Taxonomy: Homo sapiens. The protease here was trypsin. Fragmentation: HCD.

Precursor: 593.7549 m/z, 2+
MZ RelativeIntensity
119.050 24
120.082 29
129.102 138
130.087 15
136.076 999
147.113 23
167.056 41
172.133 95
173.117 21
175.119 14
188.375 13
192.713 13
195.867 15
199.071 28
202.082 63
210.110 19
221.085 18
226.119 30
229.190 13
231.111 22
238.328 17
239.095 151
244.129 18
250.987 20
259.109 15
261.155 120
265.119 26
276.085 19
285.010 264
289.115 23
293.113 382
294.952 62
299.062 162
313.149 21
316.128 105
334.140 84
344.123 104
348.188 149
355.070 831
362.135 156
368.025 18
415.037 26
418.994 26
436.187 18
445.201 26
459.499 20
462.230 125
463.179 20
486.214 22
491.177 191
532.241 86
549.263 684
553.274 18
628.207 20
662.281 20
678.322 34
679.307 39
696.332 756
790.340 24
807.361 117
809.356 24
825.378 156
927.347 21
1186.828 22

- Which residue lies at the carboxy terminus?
  Lysine [K].

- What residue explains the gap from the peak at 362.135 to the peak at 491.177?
  It works out to 129.042, which fits glutamate (E) (residue mass 129.043).

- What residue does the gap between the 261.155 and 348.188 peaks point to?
  They sit 87.033 apart, and that matches serine (S) (residue mass 87.032).

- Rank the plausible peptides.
  - (pyro)-QSYEFSNSNK (prob. 99%)

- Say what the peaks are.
  136.076 = immonium Y | 696.332 = y6+ | 549.263 = y5+ | 293.113 = YE internal | 491.177 = b4+ | 362.135 = b3+ | 825.378 = y7+ | 348.188 = y3+ | 129.102 = y1-H2O+ | 462.230 = y4+ | 261.155 = y2+ | 807.361 = y7-H2O+ | 344.123 = b3-H2O+ | 532.241 = y5-NH3+ | 334.140 = a3+ | 202.082 = SN internal | 679.307 = y6-NH3+ | 678.322 = y6-H2O+ | 120.082 = immonium F | 199.071 = b2+ | 265.119 = YE-CO internal | 445.201 = y4-NH3+ | 147.113 = y1+ | 289.115 = SNS internal | 486.214 = y8-NH3++ | 244.129 = y2-NH3+ | 130.087 = y1-NH3+

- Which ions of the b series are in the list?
  b2, b3 and b4.

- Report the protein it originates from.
  Zinc finger protein 302 (ZNF302, Q9NR11), residues 184 to 193.

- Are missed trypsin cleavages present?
  Count: 0.